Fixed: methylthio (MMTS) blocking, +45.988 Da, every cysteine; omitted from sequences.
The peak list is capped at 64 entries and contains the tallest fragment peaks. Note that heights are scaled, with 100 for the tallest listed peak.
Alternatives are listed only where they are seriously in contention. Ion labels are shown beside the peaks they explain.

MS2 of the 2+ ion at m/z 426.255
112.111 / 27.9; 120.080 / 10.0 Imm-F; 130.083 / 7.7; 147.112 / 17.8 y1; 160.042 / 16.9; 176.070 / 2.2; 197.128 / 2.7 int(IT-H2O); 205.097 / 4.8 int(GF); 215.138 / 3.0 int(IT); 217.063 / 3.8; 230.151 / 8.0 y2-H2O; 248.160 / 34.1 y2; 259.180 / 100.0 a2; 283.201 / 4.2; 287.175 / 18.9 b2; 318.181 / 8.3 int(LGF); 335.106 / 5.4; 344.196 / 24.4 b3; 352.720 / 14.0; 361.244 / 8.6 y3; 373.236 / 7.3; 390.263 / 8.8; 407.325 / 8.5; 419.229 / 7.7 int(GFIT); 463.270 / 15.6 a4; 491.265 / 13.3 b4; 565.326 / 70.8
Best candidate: (+26)-FLGFITK (prob. 45%) / (+26)-FLGFLTK (prob. 45%)
The sequence fits with Ile and with Leu.
Precursor neutral mass: 850.495 Da

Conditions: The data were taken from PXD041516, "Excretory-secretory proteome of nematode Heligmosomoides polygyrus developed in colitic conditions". The specimen is from Heligmosomoides polygyrus bakeri. Recorded for this sample: material: excretory-secretory products; time: L4 stage (6 days post infection). enzyme=trypsin. Data were collected on LTQ Orbitrap Elite.